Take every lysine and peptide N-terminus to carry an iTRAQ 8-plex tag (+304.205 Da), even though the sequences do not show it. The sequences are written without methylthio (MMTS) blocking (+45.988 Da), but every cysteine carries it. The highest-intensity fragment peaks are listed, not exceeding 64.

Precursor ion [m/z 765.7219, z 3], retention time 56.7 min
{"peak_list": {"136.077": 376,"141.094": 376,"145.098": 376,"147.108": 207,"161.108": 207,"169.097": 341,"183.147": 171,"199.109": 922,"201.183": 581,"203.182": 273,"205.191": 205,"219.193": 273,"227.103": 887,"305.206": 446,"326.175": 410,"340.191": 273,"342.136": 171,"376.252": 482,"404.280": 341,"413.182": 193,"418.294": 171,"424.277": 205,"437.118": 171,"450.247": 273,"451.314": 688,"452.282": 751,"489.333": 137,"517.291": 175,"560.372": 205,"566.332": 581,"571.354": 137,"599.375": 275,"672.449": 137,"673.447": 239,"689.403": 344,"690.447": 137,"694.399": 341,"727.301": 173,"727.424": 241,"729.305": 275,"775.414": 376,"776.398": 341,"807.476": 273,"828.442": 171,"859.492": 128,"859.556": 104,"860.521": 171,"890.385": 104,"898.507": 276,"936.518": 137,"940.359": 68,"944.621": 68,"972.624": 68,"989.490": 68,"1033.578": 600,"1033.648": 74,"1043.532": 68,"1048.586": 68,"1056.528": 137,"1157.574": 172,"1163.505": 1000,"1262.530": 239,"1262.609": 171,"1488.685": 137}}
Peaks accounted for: 424.28 -> a1, 451.31 -> y1, 452.28 -> b1, 517.29 -> y6^2, 566.33 -> y2, 571.35 -> a2, 694.40 -> y3, 807.48 -> y4, 828.44 -> b4, 936.52 -> y5, 1033.58 -> y6, 1163.51 -> b7, 1262.61 -> b8, 1488.69 -> b10
ID: FFQTACDVPELQDK, probability 0.99
Precursor error: -4.3 ppm; Explained intensity: 30%; Backbone bonds with an ion: 9 of 13; Protein match: Ras GTPase-activating-like protein IQGAP1 (IQGAP1, P46940); Position in protein: 1265-1278; Organism: Homo sapiens

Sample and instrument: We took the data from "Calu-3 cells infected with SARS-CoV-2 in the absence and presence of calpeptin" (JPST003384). In terms of species, the sample is from Homo sapiens. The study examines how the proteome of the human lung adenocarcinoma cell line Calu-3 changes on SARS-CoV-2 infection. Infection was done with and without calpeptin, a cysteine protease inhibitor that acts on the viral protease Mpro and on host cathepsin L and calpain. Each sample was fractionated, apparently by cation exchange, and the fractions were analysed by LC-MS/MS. Proteolytic enzyme: trypsin. Instrument: TripleTOF 5600.